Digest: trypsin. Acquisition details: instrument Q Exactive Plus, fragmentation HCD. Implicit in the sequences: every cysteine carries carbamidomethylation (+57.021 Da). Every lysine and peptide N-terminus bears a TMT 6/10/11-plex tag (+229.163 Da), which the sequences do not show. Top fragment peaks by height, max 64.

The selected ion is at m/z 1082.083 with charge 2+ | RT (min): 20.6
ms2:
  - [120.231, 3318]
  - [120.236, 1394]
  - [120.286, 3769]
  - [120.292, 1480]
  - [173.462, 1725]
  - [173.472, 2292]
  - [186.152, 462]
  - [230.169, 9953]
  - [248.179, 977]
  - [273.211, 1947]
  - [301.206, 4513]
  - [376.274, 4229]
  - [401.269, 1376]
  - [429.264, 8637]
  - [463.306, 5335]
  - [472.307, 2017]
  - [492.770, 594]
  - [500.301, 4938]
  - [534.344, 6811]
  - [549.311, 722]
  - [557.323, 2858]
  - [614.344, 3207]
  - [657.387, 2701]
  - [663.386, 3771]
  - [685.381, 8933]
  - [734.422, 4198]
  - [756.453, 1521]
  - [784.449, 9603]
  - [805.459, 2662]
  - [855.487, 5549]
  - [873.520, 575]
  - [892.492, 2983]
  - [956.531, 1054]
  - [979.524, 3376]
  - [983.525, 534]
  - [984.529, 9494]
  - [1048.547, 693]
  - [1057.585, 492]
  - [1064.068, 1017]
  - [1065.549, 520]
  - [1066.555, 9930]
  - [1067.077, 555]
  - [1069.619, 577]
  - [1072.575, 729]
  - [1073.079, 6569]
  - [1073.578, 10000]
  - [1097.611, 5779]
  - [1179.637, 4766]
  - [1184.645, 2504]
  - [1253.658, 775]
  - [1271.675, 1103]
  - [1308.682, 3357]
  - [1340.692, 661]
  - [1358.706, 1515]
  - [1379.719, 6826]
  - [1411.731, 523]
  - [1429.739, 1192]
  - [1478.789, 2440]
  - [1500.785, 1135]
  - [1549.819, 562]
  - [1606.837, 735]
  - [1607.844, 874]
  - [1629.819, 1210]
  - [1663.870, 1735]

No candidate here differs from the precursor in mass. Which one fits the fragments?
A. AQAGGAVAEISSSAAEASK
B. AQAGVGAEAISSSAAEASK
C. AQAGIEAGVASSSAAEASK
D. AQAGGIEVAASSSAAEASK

A

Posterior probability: 99%
Matched peaks:
230.169,tag ion
273.211,a1
301.206,b1
376.274,y1
401.269,a2
429.264,b2
463.306,y2
472.307,a3
500.301,b3
534.344,y3
557.323,b4
614.344,b5
657.387,a6
663.386,y4
685.381,b6
734.422,y5
756.453,a7
784.449,b7
805.459,y6
855.487,b8
892.492,y7
956.531,a9
979.524,y8
984.529,b9
1048.547,y9-H2O
1066.555,y9
1069.619,a10
1073.079,parent-H2O++
1073.578,parent-NH3++
1097.611,b10
1179.637,y10
1184.645,b11
1253.658,b12-H2O
1271.675,b12
1308.682,y11
1340.692,b13-H2O
1358.706,b13
1379.719,y12
1411.731,b14-H2O
1429.739,b14
1478.789,y13
1500.785,b15
1549.819,y14
1606.837,y15
1607.844,y15 isotope
1629.819,b16
1663.870,y16